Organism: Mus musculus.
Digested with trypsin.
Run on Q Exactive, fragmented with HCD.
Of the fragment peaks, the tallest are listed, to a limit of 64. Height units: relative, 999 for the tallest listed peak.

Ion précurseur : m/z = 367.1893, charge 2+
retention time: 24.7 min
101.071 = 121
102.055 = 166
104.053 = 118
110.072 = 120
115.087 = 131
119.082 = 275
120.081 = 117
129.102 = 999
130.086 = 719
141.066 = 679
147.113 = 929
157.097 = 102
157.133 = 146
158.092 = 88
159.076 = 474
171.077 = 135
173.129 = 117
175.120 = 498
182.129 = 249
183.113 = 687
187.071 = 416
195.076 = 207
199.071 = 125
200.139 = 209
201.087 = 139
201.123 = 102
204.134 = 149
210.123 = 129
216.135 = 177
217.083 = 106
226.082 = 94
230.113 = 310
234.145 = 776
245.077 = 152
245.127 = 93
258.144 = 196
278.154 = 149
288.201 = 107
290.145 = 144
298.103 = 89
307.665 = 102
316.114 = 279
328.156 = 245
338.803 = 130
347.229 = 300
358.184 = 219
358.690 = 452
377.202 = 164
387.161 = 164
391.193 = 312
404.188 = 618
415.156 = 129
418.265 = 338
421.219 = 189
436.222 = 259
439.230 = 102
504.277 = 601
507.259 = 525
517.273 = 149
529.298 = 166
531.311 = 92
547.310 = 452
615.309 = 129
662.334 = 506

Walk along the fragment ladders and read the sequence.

Converting the precursor at m/z 367.1893 (2+) to neutral mass gives 732.364 Da.

y-ion ladder, read starting at the C-terminus, from H2O plus a proton (19.018):
y1 147.113: +128.095 = K
y2 234.145: +87.032 = S
y3 347.229: +113.084 = L/I
y4 418.265: +71.036 = A
y5 547.310: +129.045 = E
y6 662.334: +115.024 = D
Step from the final y ion to the whole peptide (MH+): 71.04 = A

b series, read from the N-terminus, beginning at a proton (1.007):
b? 187.071: +186.064 = a gap that may be W, or A + D, or E + G (this step gives no order)
b? 316.114: +129.043 = E

For the matched peptide, ADEALSK, the calculated mass is 732.365 Da. These steps cannot tell L from I.

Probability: 99%
Peak identities: E immonium = 102.055 | y1-H2O = 129.102 | y1-NH3 = 130.086 | y1 = 147.113 | a2 = 159.076 | b2 = 187.071 | y4-NH3²⁺ = 201.123 | y2-H2O = 216.135 | y2 = 234.145 | b3-H2O = 298.103 | b3 = 316.114 | y3 = 347.229 | prec-H2O²⁺ = 358.184 | y4 = 418.265 | y5-H2O = 529.298 | y5 = 547.310 | y6 = 662.334